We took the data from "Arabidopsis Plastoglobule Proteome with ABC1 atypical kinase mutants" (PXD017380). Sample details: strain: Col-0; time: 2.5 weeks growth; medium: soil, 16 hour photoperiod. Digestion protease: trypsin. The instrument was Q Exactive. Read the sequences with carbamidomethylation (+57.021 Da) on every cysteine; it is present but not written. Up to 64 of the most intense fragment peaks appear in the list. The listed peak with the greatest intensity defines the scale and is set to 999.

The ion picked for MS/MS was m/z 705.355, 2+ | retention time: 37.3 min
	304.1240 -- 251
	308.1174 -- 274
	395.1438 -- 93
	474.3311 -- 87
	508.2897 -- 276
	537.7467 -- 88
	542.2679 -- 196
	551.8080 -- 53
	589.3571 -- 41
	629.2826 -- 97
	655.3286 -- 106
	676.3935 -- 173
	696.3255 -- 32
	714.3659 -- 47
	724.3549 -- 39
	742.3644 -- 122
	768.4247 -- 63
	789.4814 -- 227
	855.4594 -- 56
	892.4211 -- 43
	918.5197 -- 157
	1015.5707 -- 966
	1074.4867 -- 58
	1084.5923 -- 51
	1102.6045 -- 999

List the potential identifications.
FCSPELSDIITK
How sure: secure, 99%

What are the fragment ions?
474.3311 is y4; 589.3571 is y5; 676.3935 is y6; 789.4814 is y7; 918.5197 is y8; 1015.5707 is y9; 508.2897 is y9++; 1102.6045 is y10; 551.8080 is y10++; 395.1438 is b3; 1084.5923 is y10-H2O; 655.3286 is int PELSDI

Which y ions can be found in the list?
y4, y5, y6, y7, y8, y9 and y10.

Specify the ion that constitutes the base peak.
m/z 1102.6045 corresponds to y10, i.e. the last 10 residues (SPELSDIITK), charge 1+.

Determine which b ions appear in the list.
b3.